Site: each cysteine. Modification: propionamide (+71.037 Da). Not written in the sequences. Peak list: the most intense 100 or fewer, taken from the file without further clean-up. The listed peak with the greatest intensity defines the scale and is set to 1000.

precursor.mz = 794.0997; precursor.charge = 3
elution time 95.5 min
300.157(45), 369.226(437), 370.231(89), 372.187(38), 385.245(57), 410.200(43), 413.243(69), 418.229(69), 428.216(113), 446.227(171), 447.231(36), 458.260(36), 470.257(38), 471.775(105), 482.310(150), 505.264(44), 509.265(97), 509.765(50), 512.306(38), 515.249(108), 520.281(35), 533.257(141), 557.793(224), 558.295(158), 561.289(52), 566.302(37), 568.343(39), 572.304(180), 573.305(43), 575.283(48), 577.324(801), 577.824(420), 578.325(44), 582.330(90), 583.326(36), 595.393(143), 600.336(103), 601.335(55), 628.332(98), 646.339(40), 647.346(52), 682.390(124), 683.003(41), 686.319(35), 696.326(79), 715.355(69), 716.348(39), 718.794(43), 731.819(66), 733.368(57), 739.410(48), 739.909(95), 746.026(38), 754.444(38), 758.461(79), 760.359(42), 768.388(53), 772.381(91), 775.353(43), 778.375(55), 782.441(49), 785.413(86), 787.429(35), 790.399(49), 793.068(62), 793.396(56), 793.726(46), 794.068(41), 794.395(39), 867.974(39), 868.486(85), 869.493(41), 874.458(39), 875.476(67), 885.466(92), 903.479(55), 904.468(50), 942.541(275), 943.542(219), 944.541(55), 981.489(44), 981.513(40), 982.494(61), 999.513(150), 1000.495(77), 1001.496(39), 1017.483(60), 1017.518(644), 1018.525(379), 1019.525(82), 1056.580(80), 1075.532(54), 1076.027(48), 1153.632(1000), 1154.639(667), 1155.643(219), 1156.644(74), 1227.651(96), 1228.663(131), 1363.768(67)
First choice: STSGLSISGLNPLPNPSYLLPPR (secure, 99%)
Molecular formula: C107H174N28O33 | Error: -1.1 ppm | Explained intensity: 71% | Bonds covered: 14 of 22 | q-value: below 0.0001 | Protein match: Alpha-internexin (INA, Q16352) | Location: 408-430 | Species: Homo sapiens | Measured neutral mass: 2379.277 Da | Termini: one end was not made by the enzyme
Assignments: 369.226: y3; 370.231: y3 M+1; 372.187: SGLN internal; 418.229: a5; 428.216: b5-H2O; 446.227: b5; 447.231: b5 M+1; 471.775: y8^2; 482.310: y4; 505.264: a6; 515.249: b6-H2O; 520.281: y9-NH3^2; 533.257: b6; 577.324: y10^2; 577.824: y10^2 M+1; 578.325: y10^2 M+2; 595.393: y5; 628.332: b7-H2O; 646.339: b7; 682.390: y12^2; 715.355: b8-H2O; 733.368: b8; 739.410: y13^2; 758.461: y6; 772.381: b9-H2O; 787.429: y14-NH3^2; 790.399: b9; 867.974: y16^2; 885.466: b10-H2O; 903.479: b10; 942.541: y8; 943.542: y8 M+1; 944.541: y8 M+2; 999.513: b11-H2O; 1000.495: b11-NH3; 1001.496: b11-NH3 M+1; 1017.518: b11; 1018.525: b11 M+1; 1019.525: b11 M+2; 1056.580: y9; 1153.632: y10; 1154.639: y10 M+1; 1155.643: y10 M+2; 1156.644: y10 M+3; 1227.651: b13; 1228.663: b13 M+1; 1363.768: y12

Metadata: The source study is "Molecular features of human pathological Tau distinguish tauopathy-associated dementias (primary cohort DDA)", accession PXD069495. The material is from Homo sapiens. Sample details: material: cerebral cortex; clinical group: chronic traumatic encephalopathy; extract: sarkosyl-insoluble fraction. Proteolysis: trypsin. The mass spectrometer used for acquisition was timsTOF Pro.